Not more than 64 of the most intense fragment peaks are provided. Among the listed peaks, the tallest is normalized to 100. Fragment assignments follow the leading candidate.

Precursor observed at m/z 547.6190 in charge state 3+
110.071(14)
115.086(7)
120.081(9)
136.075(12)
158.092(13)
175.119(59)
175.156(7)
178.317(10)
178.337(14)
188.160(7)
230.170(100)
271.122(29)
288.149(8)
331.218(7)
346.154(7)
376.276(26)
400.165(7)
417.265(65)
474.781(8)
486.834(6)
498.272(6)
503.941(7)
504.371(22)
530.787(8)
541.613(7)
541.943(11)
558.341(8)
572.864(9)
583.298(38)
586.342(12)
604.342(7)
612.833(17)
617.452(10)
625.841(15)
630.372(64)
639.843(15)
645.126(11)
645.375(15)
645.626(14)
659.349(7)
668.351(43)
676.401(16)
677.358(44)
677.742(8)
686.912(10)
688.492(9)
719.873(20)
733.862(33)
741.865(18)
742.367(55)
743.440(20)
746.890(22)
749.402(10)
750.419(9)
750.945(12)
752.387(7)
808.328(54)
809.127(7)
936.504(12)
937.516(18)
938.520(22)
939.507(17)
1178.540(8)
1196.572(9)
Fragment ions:
mz,ion
175.119,y1 +R
417.265,y5^2+
474.781,y6^2+ +D
612.833,y8^2+ +EF
677.358,y9^2+ +E
503.941,y10^3+ +R
288.149,b2 +MR
808.328,b6
583.298,b7^2+ +K[TMT6plex]
639.843,b8^2+ +I
668.351,b9^2+ +G
733.862,b10^2+ +M
158.092,y1-NH3
346.154,y3-NH3
746.890,y10-NH3^2+
271.122,b2-NH3
400.165,b3-NH3
659.349,b9-H2O^2+
541.613,precursor-H2O^3+
541.943,precursor-NH3^3+
749.402,EFDK[TMT6plex] internal
120.081,F immonium
230.170,cleaved tag
Suggested sequence: MREEFDK[TMT6plex]IGMR (99%)
PTMs: a TMT 6/10/11-plex tag on K7
Formula: C67[13C]4H118N19[15N]O20S2
Monoisotopic mass: 1639.8377 Da
Error: -1.6 ppm
Source protein: Cleavage and polyadenylation specificity factor subunit 5 (NUDT21, O43809)
Protein positions: 67-77
Order taken from the database: E4-F5

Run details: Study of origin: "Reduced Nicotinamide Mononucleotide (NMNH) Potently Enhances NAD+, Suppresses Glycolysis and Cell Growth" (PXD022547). Sample source (organism): Homo sapiens. The sample: material: cultured cells. Proteolytic enzyme: trypsin. Data were collected with HCD fragmentation on Orbitrap Fusion Lumos.